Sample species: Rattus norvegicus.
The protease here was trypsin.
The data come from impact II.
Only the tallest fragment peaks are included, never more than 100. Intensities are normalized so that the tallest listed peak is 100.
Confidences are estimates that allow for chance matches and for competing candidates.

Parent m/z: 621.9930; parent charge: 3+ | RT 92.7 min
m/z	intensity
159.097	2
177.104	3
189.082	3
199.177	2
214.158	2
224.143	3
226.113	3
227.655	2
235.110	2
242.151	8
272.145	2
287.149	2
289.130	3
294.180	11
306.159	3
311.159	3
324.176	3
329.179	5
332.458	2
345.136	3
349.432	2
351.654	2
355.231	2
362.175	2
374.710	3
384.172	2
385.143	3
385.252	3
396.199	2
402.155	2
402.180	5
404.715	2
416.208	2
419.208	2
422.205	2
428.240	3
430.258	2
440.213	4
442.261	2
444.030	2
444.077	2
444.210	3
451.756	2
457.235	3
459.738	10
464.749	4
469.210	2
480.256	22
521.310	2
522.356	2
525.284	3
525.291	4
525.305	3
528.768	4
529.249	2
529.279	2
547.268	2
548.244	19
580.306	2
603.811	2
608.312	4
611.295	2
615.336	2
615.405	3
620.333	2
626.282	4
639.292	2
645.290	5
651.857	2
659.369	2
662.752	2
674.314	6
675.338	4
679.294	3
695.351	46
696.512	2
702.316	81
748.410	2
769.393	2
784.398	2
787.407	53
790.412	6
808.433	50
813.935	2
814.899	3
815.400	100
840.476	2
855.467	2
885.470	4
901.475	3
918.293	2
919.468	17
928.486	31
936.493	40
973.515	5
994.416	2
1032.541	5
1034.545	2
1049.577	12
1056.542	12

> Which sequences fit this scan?
DRFEPGILQLSQWFK (prob. 99%)

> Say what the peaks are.
242.15  int(LQ)
294.18  y(2)
329.18  int(QLS)
355.23  int(ILQ)
402.18  b(3)-NH3
404.72  y(6) 2+
419.21  b(3)
442.26  int(LQLS)
457.24  int(QLSQ)
459.74  y(7)-H2O 2+
464.75  b(8) 2+
480.26  y(3)
525.29  y(8) 2+
528.77  b(9) 2+
548.24  b(4)
608.31  y(4)
620.33  b(11)-NH3 2+
645.29  b(5)
695.35  y(5)
702.32  b(6)
787.41  a(7)
790.41  y(6)-H2O
808.43  y(6)
815.40  b(7)
919.47  y(7)-NH3
928.49  b(8)
936.49  y(7)
1032.54  y(8)-NH3
1049.58  y(8)
1056.54  b(9)